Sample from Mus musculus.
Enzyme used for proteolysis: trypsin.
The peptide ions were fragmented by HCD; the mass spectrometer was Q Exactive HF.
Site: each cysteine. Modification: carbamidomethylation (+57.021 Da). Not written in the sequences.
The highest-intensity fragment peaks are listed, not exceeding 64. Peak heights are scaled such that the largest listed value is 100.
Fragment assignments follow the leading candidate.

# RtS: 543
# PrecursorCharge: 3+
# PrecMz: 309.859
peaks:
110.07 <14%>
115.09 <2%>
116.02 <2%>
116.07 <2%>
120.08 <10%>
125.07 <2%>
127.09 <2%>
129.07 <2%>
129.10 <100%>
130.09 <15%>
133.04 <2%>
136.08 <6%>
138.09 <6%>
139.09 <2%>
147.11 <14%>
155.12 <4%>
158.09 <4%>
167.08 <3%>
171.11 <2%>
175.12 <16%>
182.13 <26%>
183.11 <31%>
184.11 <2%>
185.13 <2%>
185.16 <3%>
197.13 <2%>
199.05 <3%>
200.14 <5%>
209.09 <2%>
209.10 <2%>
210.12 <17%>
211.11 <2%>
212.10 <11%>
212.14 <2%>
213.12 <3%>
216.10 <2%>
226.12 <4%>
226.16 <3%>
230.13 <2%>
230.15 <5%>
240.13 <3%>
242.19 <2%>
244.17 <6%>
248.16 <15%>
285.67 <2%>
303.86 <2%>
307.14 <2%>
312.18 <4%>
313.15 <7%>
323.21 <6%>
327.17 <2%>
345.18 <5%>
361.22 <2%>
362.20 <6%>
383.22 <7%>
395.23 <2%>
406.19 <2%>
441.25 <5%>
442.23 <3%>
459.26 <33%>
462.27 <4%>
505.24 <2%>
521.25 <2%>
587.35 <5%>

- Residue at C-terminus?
  The residue is lysine (K).

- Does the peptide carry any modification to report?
  No modifications to list.

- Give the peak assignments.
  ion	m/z
y2-NH3^2	116.07
y1-H2O	129.10
y1-NH3	130.09
y1	147.11
a2	200.14
b2-H2O	210.12
b2-NH3	211.11
b4-H2O^2	226.16
y4^2	230.13
y2-H2O	230.15
y2	248.16
y5-NH3^2	285.67
precursor-H2O^3	303.86
int PNT	313.15
b3-H2O	323.21
y3-NH3	345.18
y3	362.20
y4-H2O	441.25
y4-NH3	442.23
y4	459.26
y5	587.35

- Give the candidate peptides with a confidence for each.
  QVIKPNTK
Confidence in the match: 99%

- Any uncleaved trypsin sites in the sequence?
  Missed cleavages: none.